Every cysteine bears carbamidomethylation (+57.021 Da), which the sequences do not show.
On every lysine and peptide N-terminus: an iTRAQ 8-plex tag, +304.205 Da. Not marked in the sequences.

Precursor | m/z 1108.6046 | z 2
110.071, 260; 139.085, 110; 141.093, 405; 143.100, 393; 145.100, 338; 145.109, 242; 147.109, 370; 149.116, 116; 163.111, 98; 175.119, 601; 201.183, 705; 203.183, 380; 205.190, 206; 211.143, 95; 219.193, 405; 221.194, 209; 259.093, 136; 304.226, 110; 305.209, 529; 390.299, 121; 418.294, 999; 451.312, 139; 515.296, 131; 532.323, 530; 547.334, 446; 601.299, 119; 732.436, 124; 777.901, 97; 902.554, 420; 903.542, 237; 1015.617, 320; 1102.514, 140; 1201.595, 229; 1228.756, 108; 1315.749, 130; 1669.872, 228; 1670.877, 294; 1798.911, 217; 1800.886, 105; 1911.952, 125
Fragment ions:
175.119 → y1
532.323 → y4
732.436 → y6
902.554 → y8
1015.617 → y9
1228.756 → y11
1315.749 → y12
1669.872 → y15
1798.911 → y16
418.294 → b1
547.334 → b2
1102.514 → b7
1201.595 → b8
601.299 → b8²⁺
515.296 → y4-NH3
777.901 → b12-NH3²⁺
390.299 → a1
211.143 → internal LP
110.071 → immonium H
305.209 → tag ion
1670.877 → y15+i
Match: LEGCHSNVIGLSLPLFR
Certainty: confident, 99%
Modified residues: only the fixed ones; Elemental formula: C92[13C]7H162N27[15N]O27S; Monoisotopic mass: 2215.2090 Da; Precursor error: -6.5 ppm; Matched intensity: 56%; Backbone bonds with an ion: 10 of 16; Neutral mass: 2215.195 Da

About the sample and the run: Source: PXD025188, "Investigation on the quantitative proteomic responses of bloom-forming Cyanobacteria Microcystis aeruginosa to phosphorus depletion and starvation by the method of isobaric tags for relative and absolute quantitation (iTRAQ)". The sample comes from Microcystis aeruginosa. Experimental condition: strain: FACHB-905; material: cells; medium: BG-11 with varied phosphorus; time: 7 days; mixed conditions: phosphorus 5.4 mg/L (2 replicates), 0.054 mg/L (3 replicates), 0 mg/L (3 replicates); fraction: SCX fraction 10. Enzyme used for proteolysis: trypsin. The spectra come from Q Exactive HF, and fragmentation was by HCD.